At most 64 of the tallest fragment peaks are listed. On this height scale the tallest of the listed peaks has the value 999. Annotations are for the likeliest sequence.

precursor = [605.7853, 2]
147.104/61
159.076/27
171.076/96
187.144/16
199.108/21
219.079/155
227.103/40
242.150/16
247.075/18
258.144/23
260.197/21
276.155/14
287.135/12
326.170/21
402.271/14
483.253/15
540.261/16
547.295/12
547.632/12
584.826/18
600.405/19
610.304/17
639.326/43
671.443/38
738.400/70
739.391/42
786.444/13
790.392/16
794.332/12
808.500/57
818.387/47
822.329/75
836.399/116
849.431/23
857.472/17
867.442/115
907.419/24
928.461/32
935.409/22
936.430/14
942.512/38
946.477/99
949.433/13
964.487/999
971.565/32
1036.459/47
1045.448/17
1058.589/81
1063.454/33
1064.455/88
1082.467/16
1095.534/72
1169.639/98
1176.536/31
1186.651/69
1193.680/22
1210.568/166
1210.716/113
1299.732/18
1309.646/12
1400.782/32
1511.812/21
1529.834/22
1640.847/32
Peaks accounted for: 199.108 -> internal PE-CO, 219.079 -> a2, 227.103 -> internal PE, 247.075 -> b2, 258.144 -> y2-H2O, 276.155 -> y2, 326.170 -> internal PEV, 540.261 -> y4, 639.326 -> y5, 738.400 -> y6, 794.332 -> a7, 822.329 -> b7, 849.431 -> y7-H2O, 867.442 -> y7, 907.419 -> a8, 935.409 -> b8, 946.477 -> y8-H2O, 964.487 -> y8, 1036.459 -> a9, 1064.455 -> b9, 1095.534 -> y9, 1210.568 -> p
Call: DMPEVVELEK, carrying a sodium ion in place of a proton (+21.982 Da) at an undetermined site
Match confidence: 90%
Not ruled out: nothing close
Neutral mass: 1209.556 Da

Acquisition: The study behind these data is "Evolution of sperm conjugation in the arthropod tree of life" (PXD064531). Experimental condition: organism: Cuerna striata; material: spermatostyles (pooled from several males); extract: SDS-PAGE gel slice, in-gel tryptic digest; fraction: gel slice 2. Protein cleavage by trypsin. Mass spectrometer used: Orbitrap Fusion Lumos.